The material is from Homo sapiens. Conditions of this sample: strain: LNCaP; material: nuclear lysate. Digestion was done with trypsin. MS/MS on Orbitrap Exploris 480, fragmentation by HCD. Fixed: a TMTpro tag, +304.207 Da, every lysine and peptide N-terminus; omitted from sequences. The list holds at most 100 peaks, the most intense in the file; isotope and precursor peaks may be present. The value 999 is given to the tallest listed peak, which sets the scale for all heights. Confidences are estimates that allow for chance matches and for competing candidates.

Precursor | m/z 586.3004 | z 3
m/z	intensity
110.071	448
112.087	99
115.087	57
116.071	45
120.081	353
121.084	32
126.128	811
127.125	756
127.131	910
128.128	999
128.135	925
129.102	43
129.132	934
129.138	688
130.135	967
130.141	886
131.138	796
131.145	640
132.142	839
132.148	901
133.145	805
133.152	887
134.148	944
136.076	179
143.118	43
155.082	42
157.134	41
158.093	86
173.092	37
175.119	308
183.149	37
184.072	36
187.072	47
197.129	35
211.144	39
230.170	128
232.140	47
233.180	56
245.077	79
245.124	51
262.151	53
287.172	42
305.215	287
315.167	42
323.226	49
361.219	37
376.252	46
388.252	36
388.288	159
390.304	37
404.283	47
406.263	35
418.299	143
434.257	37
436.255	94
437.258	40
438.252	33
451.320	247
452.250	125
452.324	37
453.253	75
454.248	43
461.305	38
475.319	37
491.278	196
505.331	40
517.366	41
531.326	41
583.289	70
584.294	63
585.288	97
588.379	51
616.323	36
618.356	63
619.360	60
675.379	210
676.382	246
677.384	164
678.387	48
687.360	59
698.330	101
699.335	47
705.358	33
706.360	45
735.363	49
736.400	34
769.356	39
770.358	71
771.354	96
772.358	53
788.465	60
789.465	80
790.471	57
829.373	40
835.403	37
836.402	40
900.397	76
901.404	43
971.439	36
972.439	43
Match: M[Oxidation]MADEALGSGLVSR (confidence 55%); or MM[Oxidation]ADEALGSGLVSR (confidence 45%)
The fragments leave the site open.
From protein: Delta(3,5)-Delta(2,4)-dienoyl-CoA isomerase, mitochondrial (ECH1, Q13011); Position in protein: 232-245; Organism: Homo sapiens
Annotated peaks (best match): 112.087 is Imm-R-NH3, 126.128 is tag reporter, 127.125 is tag reporter, 127.131 is tag reporter, 128.128 is tag reporter, 128.135 is tag reporter, 129.132 is tag reporter, 129.138 is tag reporter, 130.135 is tag reporter, 130.141 is tag reporter, 131.138 is tag reporter, 131.145 is tag reporter, 132.142 is tag reporter, 132.148 is tag reporter, 133.145 is tag reporter, 133.152 is tag reporter, 134.148 is tag reporter, 158.093 is y1-NH3, 175.119 is y1, 245.124 is y2-NH3, 262.151 is y2, 305.215 is intact tag, 361.219 is y3, 452.250 is b1, 453.253 is b1 iso1, 531.326 is y5, 583.289 is b2, 618.356 is y6, 675.379 is y7, 705.358 is b4-CH4SO, 769.356 is b4, 788.465 is y8